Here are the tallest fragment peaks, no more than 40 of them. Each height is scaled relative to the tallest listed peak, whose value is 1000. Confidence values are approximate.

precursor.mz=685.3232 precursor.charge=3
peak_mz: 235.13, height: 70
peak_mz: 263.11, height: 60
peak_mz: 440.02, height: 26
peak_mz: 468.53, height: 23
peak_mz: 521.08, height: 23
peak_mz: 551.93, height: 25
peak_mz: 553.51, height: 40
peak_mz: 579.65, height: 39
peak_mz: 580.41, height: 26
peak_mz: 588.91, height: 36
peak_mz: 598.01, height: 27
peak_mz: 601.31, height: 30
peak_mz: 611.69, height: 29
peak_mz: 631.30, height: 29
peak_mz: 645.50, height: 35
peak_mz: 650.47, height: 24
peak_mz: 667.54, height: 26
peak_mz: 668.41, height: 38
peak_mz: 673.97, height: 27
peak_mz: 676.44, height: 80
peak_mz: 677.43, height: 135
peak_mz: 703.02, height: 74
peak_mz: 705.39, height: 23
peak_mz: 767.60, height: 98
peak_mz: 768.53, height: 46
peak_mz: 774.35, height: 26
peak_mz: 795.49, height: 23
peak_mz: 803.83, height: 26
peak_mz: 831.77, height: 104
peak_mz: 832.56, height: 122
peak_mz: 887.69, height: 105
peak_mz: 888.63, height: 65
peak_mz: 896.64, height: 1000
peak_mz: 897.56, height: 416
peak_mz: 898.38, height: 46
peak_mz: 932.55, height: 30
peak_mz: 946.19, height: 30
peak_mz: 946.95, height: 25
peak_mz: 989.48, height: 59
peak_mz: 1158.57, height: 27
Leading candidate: YVEEEDLAGIGMSKPEMR
Reliability: very high, 99%
Could also be: none found
Modified residues: none
Formula: C87H140N22O31S2
Backbone bonds with an ion: 6 of 17
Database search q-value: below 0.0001
Neutral mass: 2052.948 Da
Residues whose order the peaks leave open: D6-A8, G9-R18
Peaks accounted for: {"235.13": "a2", "263.11": "b2", "521.08": "b4", "553.51": "y10++", "703.02": "y13++", "767.60": "y14++", "831.77": "y15++", "887.69": "y16-H2O++", "896.64": "y16++", "946.19": "y17++"}

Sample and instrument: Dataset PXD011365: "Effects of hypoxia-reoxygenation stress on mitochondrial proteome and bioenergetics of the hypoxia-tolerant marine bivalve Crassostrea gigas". This sample is of Magallana gigas origin. Experimental condition: material: gill mitochondria; extract: phosphoprotein-enriched mitochondrial proteins. Digest: trypsin. Fragment tolerance: 0.5 m/z.